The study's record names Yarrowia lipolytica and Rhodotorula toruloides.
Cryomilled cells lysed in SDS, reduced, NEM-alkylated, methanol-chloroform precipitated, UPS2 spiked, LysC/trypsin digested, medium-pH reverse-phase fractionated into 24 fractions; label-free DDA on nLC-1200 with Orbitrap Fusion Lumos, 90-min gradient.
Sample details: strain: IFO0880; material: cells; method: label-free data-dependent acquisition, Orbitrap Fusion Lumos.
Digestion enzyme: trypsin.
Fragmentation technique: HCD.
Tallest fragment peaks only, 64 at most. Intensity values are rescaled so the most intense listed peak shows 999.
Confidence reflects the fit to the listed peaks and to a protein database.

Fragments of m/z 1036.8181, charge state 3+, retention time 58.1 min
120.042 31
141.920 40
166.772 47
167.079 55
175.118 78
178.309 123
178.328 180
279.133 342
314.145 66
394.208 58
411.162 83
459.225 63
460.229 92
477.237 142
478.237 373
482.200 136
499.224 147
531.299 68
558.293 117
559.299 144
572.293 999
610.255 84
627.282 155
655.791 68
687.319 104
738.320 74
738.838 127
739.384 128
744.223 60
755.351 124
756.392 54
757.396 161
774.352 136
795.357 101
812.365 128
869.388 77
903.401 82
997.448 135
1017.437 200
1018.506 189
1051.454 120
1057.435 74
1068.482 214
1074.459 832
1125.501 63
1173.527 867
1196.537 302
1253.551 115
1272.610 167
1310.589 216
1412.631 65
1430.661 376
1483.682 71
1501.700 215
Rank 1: QQGGGAQQGGQAGAGGPSLAGTVVGNESDPNWR, secure
PTMs: none
Elemental formula: C127H198N44O48
Error: -2.6 ppm
Intensity explained: 69%
Bonds covered: 23 of 32
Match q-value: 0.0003
Residues the ladder does not order: Q1-G3, G4-A6, P17-L19, G21-T22, P30-W32
Identified fragments: y1 at 175.118, b3 at 314.145, b5-NH3 at 411.162, b6-NH3 at 482.200, b6 at 499.224, y4 at 572.293, b7-NH3 at 610.255, b7 at 627.282, y5 at 687.319, b8-NH3 at 738.320, b8 at 755.351, y6 at 774.352, b9 at 812.365, b10 at 869.388, y7 at 903.401, b11 at 997.448, y8 at 1017.437, b12-NH3 at 1051.454, y9-NH3 at 1057.435, b12 at 1068.482, y9 at 1074.459, b13 at 1125.501, y10 at 1173.527, b14 at 1196.537, b15 at 1253.551, y11 at 1272.610, b16 at 1310.589, y13 at 1430.661, y14-H2O at 1483.682, y14 at 1501.700